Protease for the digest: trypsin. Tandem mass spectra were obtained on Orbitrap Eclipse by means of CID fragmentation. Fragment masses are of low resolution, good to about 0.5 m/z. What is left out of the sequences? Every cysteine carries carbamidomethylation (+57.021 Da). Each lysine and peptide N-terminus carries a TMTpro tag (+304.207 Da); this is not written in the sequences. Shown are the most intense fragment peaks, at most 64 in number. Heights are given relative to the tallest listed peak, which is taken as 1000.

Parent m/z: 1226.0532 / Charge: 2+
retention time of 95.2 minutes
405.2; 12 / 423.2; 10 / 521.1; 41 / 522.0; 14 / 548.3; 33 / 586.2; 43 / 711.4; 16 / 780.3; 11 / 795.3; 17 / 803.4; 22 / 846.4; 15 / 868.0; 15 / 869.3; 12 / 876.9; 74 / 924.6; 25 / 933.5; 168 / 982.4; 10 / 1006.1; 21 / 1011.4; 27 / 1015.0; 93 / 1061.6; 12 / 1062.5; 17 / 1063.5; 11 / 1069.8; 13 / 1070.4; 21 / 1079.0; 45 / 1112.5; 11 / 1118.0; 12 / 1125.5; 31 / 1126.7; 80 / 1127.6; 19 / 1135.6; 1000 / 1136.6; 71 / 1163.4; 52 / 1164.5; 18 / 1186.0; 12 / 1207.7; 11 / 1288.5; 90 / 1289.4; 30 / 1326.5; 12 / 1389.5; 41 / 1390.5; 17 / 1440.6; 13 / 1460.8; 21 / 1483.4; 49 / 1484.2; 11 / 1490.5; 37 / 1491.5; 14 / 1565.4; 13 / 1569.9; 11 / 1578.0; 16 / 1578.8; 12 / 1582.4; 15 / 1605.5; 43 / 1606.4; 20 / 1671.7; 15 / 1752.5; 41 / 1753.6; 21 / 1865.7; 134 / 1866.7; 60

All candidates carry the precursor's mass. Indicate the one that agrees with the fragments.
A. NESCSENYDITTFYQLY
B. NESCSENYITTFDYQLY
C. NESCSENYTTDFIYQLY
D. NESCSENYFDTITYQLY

C: NESCSENYTTDFIYQLY.

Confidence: 0.99
Peak identities: 548.3 = b2, 586.2 = y4, 1011.4 = b6, 1125.5 = b7, 1135.6 = b16++, 1163.4 = y9, 1164.5 = y9 isotope, 1288.5 = b8, 1289.4 = b8 isotope, 1389.5 = b9, 1390.5 = b9 isotope, 1490.5 = b10, 1491.5 = b10 isotope, 1605.5 = b11, 1606.4 = b11 isotope, 1752.5 = b12, 1753.6 = b12 isotope, 1865.7 = b13, 1866.7 = b13 isotope